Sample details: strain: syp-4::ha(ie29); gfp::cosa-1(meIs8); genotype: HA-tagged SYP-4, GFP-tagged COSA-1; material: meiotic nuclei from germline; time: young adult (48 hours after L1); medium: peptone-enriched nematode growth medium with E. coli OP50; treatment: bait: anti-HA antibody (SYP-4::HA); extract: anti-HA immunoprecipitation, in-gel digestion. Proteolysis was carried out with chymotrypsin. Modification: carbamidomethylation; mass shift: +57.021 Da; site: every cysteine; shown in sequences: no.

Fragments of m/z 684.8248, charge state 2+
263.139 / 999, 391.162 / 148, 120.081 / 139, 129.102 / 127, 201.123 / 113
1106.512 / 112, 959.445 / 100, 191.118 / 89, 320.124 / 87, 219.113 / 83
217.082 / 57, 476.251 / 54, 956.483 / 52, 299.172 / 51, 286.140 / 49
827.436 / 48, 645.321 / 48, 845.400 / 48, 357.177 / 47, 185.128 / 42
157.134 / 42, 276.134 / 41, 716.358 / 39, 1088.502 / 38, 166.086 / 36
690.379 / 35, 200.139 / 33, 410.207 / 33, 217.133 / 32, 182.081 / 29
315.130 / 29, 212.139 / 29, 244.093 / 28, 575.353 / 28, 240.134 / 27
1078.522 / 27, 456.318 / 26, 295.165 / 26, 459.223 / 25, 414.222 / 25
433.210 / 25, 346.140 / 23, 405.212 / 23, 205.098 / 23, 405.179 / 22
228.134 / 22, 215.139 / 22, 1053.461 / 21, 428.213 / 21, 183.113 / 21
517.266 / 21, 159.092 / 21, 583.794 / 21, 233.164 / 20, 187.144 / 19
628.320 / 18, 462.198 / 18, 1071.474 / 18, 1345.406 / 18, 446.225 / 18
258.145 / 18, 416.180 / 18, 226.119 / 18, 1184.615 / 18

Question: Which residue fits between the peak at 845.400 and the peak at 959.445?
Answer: Taking the difference yields 114.045, in agreement with asparagine (N), residue mass 114.043.

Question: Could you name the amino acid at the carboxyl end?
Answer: Phenylalanine (F).

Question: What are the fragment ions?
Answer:
y1 +F	166.086
y2 +P	263.139
y3 +F	410.207
b4	446.225
b5 +A	517.266
b6 +Q	645.321
b7 +A	716.358
b8 +E	845.400
b9 +N	959.445
b10 +F	1106.512
b2-H2O	212.139
b3-H2O	299.172
b4-H2O	428.213
b10-H2O	1088.502
a10	1078.522
internal SE	217.082
internal EN	244.093
internal AEN	315.130
internal ENF	391.162
internal SEAQ	416.180
internal AENF	462.198
immonium F	120.081

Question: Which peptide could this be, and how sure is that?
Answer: TKSEAQAENFPF
Estimated probability: 99%

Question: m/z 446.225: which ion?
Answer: That peak, m/z 446.225, is b4: the first 4 residues (TKSE), charge 1+.